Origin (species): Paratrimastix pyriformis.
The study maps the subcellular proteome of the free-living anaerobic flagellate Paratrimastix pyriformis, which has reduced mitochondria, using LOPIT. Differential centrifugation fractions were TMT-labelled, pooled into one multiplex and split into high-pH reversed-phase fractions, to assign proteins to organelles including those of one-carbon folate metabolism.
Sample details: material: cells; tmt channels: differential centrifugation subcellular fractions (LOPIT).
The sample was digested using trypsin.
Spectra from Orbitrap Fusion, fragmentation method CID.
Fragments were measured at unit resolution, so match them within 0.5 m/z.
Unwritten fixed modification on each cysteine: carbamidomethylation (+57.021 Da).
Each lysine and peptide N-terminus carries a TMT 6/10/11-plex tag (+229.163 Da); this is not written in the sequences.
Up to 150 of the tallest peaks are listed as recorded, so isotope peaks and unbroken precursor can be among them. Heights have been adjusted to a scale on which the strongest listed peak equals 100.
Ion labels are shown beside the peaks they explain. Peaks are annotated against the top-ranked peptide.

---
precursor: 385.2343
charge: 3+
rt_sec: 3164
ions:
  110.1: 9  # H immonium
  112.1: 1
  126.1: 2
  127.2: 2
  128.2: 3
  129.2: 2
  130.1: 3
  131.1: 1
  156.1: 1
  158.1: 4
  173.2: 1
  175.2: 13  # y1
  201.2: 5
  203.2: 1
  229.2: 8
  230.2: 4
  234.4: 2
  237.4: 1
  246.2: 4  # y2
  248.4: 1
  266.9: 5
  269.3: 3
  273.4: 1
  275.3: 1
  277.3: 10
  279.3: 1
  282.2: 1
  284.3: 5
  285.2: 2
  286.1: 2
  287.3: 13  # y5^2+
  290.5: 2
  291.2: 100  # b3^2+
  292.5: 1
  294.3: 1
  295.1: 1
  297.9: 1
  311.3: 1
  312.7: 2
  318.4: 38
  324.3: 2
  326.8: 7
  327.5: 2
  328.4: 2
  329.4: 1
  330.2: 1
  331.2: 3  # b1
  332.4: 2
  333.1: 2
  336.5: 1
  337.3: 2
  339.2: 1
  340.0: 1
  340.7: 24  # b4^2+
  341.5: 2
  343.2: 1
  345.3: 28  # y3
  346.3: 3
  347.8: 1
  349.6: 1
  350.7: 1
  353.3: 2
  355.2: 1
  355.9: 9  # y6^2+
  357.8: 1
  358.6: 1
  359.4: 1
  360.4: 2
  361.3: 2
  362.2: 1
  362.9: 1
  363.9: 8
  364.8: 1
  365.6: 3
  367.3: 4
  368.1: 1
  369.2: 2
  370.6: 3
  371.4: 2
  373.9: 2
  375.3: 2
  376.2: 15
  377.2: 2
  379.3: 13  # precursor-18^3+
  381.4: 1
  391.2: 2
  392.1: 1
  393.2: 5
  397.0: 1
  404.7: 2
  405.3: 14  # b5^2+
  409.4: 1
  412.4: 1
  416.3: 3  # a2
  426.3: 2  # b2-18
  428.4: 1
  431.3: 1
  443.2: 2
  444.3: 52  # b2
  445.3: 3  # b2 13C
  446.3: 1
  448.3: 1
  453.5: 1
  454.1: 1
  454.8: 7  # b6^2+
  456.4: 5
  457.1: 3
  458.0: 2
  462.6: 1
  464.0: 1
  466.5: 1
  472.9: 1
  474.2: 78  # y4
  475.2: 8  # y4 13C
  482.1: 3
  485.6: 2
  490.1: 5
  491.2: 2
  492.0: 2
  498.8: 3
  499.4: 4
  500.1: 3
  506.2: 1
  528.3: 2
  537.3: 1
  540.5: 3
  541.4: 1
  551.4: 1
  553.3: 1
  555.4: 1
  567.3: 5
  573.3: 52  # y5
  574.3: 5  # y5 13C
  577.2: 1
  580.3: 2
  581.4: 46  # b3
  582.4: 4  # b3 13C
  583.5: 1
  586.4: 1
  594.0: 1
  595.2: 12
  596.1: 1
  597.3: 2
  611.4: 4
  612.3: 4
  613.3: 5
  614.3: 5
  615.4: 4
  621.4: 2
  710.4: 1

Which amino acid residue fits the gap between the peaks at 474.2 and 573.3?
Observed difference: 99.1. Matching residue: valine (V). Residue mass: 99.1.

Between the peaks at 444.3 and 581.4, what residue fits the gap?
Difference 137.1, in line with histidine (H) (residue mass 137.1).

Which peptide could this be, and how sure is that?
TIHVEVAR
P(correct): 99%

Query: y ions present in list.
y1, y2, y3, y4, y5 and y6.